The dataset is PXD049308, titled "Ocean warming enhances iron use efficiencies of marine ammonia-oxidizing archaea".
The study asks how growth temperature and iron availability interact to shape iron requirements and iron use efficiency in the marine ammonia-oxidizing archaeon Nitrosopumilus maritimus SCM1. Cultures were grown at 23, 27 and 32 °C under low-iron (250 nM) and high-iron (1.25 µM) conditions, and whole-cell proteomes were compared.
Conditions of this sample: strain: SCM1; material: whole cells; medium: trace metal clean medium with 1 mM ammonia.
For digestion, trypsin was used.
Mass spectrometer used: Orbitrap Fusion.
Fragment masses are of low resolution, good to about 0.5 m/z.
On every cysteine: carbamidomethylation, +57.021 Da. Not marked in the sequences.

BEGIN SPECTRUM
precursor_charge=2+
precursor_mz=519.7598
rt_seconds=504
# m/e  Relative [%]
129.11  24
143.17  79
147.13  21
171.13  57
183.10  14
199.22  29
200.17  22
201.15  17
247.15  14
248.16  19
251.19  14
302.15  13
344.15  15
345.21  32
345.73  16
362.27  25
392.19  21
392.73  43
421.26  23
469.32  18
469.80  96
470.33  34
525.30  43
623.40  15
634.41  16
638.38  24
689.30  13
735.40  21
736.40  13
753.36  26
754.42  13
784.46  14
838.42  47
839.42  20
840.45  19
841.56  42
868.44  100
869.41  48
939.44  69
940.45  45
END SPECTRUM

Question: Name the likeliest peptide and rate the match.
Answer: VADDIYNTK
Probability correct: 0.99

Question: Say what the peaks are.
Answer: y7 at 868.44, a2 at 143.17, y8 at 939.44, b2 at 171.13, y7 isotope at 869.41, y8 isotope at 940.45, y4 at 525.30, y8^2 at 470.33, y3-17 at 345.21, y6 at 753.36, y3 at 362.27, y5 at 638.38, y1-18 at 129.11, y1 at 147.13, y6-18 at 735.40, y2 at 248.16, y3-18 at 344.15, y6 isotope at 754.42